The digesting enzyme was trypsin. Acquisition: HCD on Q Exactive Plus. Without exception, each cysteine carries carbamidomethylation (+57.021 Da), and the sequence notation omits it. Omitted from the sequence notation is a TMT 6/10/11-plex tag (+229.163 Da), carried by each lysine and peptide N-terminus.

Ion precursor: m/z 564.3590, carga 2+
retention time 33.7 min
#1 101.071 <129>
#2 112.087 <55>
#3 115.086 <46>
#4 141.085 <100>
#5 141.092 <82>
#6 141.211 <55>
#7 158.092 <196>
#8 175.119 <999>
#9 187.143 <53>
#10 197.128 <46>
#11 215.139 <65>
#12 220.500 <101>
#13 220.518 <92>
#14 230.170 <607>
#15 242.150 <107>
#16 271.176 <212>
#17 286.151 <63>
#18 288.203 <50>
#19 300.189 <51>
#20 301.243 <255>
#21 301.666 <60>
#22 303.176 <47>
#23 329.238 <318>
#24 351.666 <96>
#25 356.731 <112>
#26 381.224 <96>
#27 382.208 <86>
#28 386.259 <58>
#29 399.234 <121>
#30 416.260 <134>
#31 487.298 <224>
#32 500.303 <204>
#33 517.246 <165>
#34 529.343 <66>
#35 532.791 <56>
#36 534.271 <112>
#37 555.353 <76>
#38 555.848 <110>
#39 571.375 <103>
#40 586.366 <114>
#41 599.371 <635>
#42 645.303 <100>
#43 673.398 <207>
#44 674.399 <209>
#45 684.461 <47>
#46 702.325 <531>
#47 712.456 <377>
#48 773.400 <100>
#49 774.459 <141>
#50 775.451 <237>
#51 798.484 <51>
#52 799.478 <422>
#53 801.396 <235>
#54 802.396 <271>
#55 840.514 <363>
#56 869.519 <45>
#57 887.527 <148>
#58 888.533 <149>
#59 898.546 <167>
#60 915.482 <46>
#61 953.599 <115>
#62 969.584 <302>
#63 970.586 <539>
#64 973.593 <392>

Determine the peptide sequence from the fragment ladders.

In neutral form, the 2+ precursor at m/z 564.3590 has a mass of 1126.703 Da.

For the y series, read from the C-terminus and start from water plus a proton (19.018):
y1 175.119: +156.101 = R
y2 288.203: +113.084 = L/I
y3 416.260: +128.057 = Q
y4 529.343: +113.083 = L/I
y(n) 799.478: +270.135 = a gap that could be N + R
Remainder from the last y ion to MH+: 328.23 = V with the terminal +229.16

In the b series, reading runs from the N-terminus and begins at a proton (1.007):
b1 329.238: +328.231 = V with the terminal +229.16
b2 386.259: +57.021 = G
b3 500.303: +114.044 = N
b4 599.371: +99.068 = V
b5 712.456: +113.085 = L/I
b6 840.514: +128.058 = Q
b7 953.599: +113.085 = L/I
Difference between MH+ less water and the last b ion: 156.10 = R

For the matched peptide, VGNVIQLR, the calculated mass is 1126.703 Da. Telling L from I takes more than these masses.

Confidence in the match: 99%
Peak annotations:
imm(Q)	101.07
imm(R-17)	112.09
y1-17	158.09
y1	175.12
cleaved tag	230.17
int IQ	242.15
y2-17	271.18
y2	288.20
a1	301.24
b1	329.24
b2	386.26
y3-17	399.23
y3	416.26
b3	500.30
y4	529.34
p-18(2+)	555.35
p-17(2+)	555.85
a4	571.38
b4	599.37
a5	684.46
b5	712.46
y7	799.48
b6	840.51
b7	953.60